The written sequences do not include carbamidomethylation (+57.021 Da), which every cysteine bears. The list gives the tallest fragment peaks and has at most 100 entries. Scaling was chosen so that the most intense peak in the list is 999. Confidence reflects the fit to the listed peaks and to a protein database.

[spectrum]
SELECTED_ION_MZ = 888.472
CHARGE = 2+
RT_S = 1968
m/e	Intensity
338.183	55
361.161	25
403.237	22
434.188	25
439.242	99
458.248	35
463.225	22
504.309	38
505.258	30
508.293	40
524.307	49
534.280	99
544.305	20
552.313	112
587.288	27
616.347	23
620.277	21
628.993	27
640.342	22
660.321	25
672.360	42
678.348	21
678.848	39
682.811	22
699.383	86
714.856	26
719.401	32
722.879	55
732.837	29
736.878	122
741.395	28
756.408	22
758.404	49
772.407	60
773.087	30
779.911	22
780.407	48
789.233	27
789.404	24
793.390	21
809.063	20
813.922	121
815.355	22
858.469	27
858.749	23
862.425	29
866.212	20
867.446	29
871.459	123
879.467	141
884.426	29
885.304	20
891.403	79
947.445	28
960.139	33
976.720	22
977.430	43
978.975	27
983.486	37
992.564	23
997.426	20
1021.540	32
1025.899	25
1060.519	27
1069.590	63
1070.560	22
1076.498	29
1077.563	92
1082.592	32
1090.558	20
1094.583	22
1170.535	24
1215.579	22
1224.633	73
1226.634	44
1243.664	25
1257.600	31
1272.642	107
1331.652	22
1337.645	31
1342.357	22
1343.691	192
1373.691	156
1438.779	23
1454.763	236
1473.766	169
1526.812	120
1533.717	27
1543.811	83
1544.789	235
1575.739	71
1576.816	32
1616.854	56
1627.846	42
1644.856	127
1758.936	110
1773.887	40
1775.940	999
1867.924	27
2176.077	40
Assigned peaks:
- y5, 504.309
- y10, 1077.563
- y11, 1224.633
- y13, 1438.779
- b3, 338.183
- b5, 552.313
- b6, 699.383
- b7, 756.408
- b11, 1272.642
- b12, 1373.691
- b13^2+, 736.878
- b14, 1543.811
- b14^2+, 772.407
- b15, 1644.856
- y10-17, 1060.519
- y14-17^2+, 779.911
- b10-18, 1094.583
- b12-18^2+, 678.348
- b12-17^2+, 678.848
- b13-18, 1454.763
- b15-17, 1627.846
- b15-18^2+, 813.922
- a15, 1616.854
- p-18^2+, 879.467
- p, 1775.940
Top candidate: SLHTLFGDKLCTVATL
Certainty: firm, 99%
Modifications: only the fixed ones; Calculated monoisotopic mass: 1774.9288 Da; Backbone bonds with an ion: 9 of 15; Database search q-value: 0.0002; From protein: Albumin (ALB, P02768); Position in protein: 89-104; Protein's organism: Homo sapiens; Observed mass: 1774.929 Da; Order not shown by the fragments: S1-H3, T4-L5, D8-C11

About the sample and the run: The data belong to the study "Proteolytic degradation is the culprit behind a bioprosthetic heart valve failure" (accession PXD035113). The analysed material came from Homo sapiens. The digest was prepared with trypsin. Instrument = maXis.